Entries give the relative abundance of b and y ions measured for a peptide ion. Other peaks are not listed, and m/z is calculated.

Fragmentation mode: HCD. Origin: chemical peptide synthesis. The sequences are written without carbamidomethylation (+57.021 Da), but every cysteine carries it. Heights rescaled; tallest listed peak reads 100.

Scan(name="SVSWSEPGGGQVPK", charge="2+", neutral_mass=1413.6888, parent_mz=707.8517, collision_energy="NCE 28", productMz=[147.113, 187.108, 244.166, 274.140, 343.234, 370.208, 460.219, 528.314, 547.251, 571.285, 585.336, 614.801, 642.357, 676.294, 739.410, 868.452, 955.484, 1072.469, 1141.564, 1171.538, 1228.596], int=[1, 12, 19, 4, 2, 5, 2, 1, 2, 4, 2, 4, 4, 2, 100, 16, 47, 2, 6, 2, 14], annotation=["y1", "b2", "y2", "b3", "y3", "y8^2", "b4", "y5", "b5", "y11^2", "y6", "y12^2", "y7", "b6", "y8", "y9", "y10", "b11", "y11", "b12", "y12"])

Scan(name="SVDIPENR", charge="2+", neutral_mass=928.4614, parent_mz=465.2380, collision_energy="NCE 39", productMz=[175.119, 187.108, 258.132, 289.162, 302.135, 418.204, 515.257, 628.341, 743.368], int=[22, 55, 7, 49, 52, 5, 100, 46, 45], annotation=["y1", "b2", "y4^2", "y2", "b3", "y3", "y4", "y5", "y6"])

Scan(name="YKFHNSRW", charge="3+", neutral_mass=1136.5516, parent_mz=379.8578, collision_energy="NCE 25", productMz=[205.097, 281.640, 288.650, 292.166, 345.672, 350.170, 361.198, 423.704, 448.230, 467.238, 487.751, 562.273, 576.293, 699.332, 846.401], int=[2, 1, 12, 5, 7, 45, 2, 97, 19, 2, 100, 42, 2, 10, 6], annotation=["y1", "y4^2", "b4^2", "b2", "b5^2", "y5^2", "y2", "y6^2", "y3", "b7^2", "y7^2", "y4", "b4", "y5", "y6"])

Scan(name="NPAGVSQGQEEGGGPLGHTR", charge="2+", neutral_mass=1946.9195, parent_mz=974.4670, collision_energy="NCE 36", productMz=[175.119, 212.103, 276.167, 283.140, 340.162, 470.247, 680.384, 794.427, 851.448, 980.491, 1109.533, 1294.613, 1422.672, 1509.704, 1665.794, 1736.831], int=[30, 100, 31, 32, 95, 44, 31, 27, 87, 42, 58, 86, 34, 67, 46, 25], annotation=["y1", "b2", "y2", "b3", "b4", "y4", "y6", "y8", "y9", "y10", "y11", "y13", "y14", "y15", "y17", "y18"])

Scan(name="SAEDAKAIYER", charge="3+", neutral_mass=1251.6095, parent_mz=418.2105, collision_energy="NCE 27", productMz=[159.076, 175.119, 234.116, 288.119, 304.162, 390.224, 403.146, 425.743, 467.225, 474.183, 483.256, 547.777, 580.309, 583.296, 651.346, 673.315, 779.441, 850.478, 965.505], int=[47, 17, 3, 3, 8, 15, 3, 43, 55, 1, 38, 94, 40, 49, 100, 6, 16, 8, 4], annotation=["b2", "y1", "y3^2", "b3", "y2", "y6^2", "b4", "y7^2", "y3", "b5", "y8^2", "y9^2", "y4", "y10^2", "y5", "b7", "y6", "y7", "y8"])